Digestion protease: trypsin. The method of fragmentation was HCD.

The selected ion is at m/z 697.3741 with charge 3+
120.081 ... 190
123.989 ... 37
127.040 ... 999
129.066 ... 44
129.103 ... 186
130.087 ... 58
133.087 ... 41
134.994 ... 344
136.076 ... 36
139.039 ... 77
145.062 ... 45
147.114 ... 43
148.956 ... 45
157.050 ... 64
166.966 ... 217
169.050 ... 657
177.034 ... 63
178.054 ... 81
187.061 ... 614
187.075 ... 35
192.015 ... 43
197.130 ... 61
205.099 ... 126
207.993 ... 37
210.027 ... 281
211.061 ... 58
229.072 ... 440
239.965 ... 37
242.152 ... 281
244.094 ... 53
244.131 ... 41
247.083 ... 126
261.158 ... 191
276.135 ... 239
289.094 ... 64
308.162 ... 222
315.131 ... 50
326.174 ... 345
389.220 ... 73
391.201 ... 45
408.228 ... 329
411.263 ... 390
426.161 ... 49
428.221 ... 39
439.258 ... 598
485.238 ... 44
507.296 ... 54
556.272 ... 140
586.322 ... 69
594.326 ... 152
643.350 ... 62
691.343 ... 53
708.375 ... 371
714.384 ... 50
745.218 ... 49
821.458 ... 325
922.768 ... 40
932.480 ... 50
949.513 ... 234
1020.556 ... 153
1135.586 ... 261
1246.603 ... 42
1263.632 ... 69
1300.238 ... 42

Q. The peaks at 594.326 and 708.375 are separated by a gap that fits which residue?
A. The residue mass of asparagine (N) is 114.043, which matches the gap of 114.049.

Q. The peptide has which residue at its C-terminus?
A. K = lysine.

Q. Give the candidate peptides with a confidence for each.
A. [-17.0265]-QTLLFGALQDAQINSVFNK
How sure: very high

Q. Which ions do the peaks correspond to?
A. {"imm. F": 120.08, "y1-H2O": 129.10, "y1-NH3": 130.09, "y1": 147.11, "internal-GAL": 242.15, "y2-NH3": 244.13, "y2": 261.16, "internal-FGA": 276.14, "b3-H2O": 308.16, "internal-QDA": 315.13, "b3": 326.17, "internal-LFGA": 389.22, "y3-NH3": 391.20, "y3": 408.23, "a4": 411.26, "b4": 439.26, "y4": 507.30, "b5": 586.32, "y5": 594.33, "b6": 643.35, "y6-NH3": 691.34, "y6": 708.38, "b7": 714.38, "y7": 821.46, "y8-NH3": 932.48, "y8": 949.51, "y9": 1020.56, "y10": 1135.59, "y11-NH3": 1246.60, "y11": 1263.63}